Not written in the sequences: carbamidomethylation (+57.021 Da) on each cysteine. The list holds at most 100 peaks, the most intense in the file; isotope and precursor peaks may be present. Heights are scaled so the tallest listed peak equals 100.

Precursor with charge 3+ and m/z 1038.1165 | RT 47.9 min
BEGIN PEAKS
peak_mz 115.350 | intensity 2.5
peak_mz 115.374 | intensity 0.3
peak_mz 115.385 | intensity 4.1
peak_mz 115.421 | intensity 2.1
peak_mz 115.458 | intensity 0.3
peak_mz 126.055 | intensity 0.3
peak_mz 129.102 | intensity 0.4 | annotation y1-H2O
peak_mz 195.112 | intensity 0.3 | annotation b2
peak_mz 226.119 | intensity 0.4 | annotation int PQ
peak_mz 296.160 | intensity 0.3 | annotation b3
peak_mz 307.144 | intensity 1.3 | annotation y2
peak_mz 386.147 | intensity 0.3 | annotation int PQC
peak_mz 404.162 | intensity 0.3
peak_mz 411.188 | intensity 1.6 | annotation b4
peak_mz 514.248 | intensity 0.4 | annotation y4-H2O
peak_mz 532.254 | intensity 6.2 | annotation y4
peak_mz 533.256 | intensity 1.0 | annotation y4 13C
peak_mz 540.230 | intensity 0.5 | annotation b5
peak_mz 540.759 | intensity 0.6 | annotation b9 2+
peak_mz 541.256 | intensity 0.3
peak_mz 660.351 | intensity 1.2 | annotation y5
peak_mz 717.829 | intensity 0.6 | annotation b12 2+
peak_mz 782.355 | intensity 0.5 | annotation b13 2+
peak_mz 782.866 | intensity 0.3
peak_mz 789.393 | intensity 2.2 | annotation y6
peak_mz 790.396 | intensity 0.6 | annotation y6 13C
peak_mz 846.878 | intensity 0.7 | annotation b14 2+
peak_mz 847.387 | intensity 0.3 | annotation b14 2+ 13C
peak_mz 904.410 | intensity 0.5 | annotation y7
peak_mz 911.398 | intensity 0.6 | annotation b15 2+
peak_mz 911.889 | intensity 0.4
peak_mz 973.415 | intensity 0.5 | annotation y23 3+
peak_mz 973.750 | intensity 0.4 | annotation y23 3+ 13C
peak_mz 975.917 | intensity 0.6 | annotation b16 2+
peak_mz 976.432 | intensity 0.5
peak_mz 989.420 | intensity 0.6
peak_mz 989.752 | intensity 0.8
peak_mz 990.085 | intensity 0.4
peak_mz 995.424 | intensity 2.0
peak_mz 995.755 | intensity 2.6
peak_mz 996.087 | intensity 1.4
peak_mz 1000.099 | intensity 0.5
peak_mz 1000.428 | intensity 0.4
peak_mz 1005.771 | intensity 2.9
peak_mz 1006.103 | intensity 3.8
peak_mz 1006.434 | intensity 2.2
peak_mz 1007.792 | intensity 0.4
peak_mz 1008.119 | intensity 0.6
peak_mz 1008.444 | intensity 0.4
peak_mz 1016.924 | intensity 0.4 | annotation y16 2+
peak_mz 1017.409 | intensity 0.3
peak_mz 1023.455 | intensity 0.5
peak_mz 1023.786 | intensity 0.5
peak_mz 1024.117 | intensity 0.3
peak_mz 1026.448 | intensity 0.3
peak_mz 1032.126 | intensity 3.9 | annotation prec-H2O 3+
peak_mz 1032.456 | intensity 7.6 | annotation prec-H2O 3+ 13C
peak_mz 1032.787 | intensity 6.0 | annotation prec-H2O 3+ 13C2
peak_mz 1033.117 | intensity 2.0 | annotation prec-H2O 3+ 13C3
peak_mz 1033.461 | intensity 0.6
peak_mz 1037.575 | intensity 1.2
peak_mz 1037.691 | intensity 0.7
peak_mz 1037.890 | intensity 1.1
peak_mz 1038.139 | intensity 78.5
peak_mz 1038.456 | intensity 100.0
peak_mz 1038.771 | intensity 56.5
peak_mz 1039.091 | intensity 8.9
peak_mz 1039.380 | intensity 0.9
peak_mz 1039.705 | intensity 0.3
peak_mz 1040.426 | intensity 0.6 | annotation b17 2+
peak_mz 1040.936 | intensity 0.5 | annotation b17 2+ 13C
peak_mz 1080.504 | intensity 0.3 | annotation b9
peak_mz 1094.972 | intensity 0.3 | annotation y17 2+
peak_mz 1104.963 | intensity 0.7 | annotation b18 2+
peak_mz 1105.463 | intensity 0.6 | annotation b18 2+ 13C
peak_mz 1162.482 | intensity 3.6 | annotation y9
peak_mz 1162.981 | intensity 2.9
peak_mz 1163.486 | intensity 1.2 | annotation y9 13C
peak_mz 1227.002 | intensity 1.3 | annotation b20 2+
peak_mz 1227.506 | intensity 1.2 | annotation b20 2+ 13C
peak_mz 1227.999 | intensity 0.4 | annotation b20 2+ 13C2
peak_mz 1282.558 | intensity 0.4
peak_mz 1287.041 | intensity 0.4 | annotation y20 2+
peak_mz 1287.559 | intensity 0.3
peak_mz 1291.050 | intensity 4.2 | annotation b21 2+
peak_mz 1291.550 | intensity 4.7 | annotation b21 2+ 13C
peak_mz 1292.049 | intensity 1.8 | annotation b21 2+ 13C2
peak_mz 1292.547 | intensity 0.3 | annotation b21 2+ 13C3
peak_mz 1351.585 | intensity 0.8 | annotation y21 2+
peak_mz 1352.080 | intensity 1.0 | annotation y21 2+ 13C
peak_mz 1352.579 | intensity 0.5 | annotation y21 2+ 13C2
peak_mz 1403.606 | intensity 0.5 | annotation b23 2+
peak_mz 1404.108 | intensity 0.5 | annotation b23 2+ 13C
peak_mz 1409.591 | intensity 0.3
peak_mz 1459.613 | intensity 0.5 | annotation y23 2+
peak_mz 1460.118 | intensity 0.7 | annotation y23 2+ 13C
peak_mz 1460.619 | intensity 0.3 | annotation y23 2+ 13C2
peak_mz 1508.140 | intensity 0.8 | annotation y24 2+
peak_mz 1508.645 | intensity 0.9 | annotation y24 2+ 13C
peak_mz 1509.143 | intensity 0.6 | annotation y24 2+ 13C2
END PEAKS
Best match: PPTDEQQQRPQEEEEEEEDEKPQCK - very high
Modifications: only the fixed ones; Chemical formula: C125H194N36O55S; Precursor mass error: +2.1 ppm; Bonds covered: 18 of 24; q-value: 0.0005; Order not shown by the fragments: P10-E12, P22-Q23, C24-K25

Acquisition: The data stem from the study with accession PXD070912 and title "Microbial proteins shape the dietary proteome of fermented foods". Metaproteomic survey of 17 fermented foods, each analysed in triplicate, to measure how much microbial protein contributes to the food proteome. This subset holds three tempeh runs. Sample conditions: material: tempeh; extract: SDS lysate, S-Trap tryptic peptides. Digestion was done with trypsin. Which instrument and fragmentation? Orbitrap Exploris 480 and HCD.